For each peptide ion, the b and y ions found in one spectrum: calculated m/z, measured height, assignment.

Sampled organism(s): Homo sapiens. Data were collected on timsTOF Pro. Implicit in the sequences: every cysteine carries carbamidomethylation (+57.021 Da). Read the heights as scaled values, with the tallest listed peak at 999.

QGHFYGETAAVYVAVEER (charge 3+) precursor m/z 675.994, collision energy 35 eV
304.162 (192) = y2
351.693 (179) = y6 2+
410.175 (130) = b7 2+
433.204 (87) = y3
460.698 (153) = b8 2+
470.215 (182) = b4
496.217 (144) = b9 2+
531.736 (250) = b10 2+
532.273 (391) = y4
581.270 (124) = b11 2+
603.310 (352) = y5
604.320 (217) = y11 2+
633.278 (166) = b5
662.801 (90) = b12 2+
690.299 (107) = b6
702.378 (999) = y6
712.336 (40) = b13 2+
819.342 (221) = b7
865.441 (829) = y7
920.390 (365) = b8
964.510 (186) = y8
991.427 (80) = b9
1035.547 (74) = y9
1062.464 (355) = b10
1106.584 (88) = y10
1161.532 (166) = b11
1207.632 (105) = y11
1324.596 (67) = b12
1393.696 (69) = y13

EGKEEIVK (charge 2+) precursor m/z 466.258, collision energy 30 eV
315.166 (580) = b3
359.265 (510) = y3
444.209 (538) = b4
488.308 (608) = y4
573.251 (964) = b5
617.350 (999) = y5
686.336 (685) = b6
745.445 (161) = y6
785.404 (168) = b7
802.467 (307) = y7

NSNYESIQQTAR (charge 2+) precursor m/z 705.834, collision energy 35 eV
316.125 (298) = b3
347.204 (347) = y3
475.262 (999) = y4
479.188 (355) = b4
603.321 (196) = y5
608.231 (412) = b5
695.263 (253) = b6
716.405 (82) = y6
803.437 (620) = y7
932.480 (485) = y8
1095.543 (290) = y9
1236.549 (171) = b11
1296.618 (277) = y11

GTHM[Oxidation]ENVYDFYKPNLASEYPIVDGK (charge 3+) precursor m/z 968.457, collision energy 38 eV
319.161 (595) = y3
418.230 (669) = y4
443.171 (636) = b4
531.314 (636) = y5
572.213 (396) = b5
628.366 (660) = y6
701.864 (173) = y13 2+
751.324 (479) = b12 2+
765.912 (528) = y14 2+
785.325 (875) = b7
791.430 (719) = y7
920.472 (545) = y8
920.978 (462) = y16 2+
1007.504 (694) = y9
1060.023 (611) = y18 2+
1063.415 (999) = b9
1138.502 (859) = b19 2+
1210.483 (388) = b10
1304.617 (487) = y22 2+
1373.547 (314) = b11
1402.721 (157) = y13

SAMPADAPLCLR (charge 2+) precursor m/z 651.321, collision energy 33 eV
387.170 (518) = b4
448.234 (574) = y3
573.234 (432) = b6
658.370 (327) = y5
729.408 (549) = y6
844.435 (999) = y7
915.472 (623) = y8
1012.524 (462) = y9
1143.565 (154) = y10

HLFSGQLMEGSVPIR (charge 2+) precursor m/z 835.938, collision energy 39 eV
385.256 (593) = y3
398.219 (390) = b3
485.251 (770) = b4
542.272 (601) = b5
670.331 (466) = b6
757.420 (449) = y7
783.415 (491) = b7
888.461 (694) = y8
1001.545 (517) = y9
1186.625 (474) = y11
1273.657 (999) = y12
1420.725 (500) = y13

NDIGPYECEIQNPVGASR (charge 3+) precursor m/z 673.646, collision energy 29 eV
343.161 (225) = b3
390.210 (373) = y4
400.183 (588) = b4
586.331 (999) = y6
615.798 (469) = y11 2+
700.374 (411) = y7
810.378 (535) = y14 2+
828.432 (492) = y8
895.431 (531) = y16 2+
949.372 (177) = b8
1070.559 (220) = y10
1078.415 (373) = b9
1230.590 (325) = y11

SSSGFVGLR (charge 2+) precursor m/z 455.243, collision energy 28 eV
345.224 (508) = y3
444.293 (403) = y4
591.361 (502) = y5
648.383 (999) = y6
735.415 (894) = y7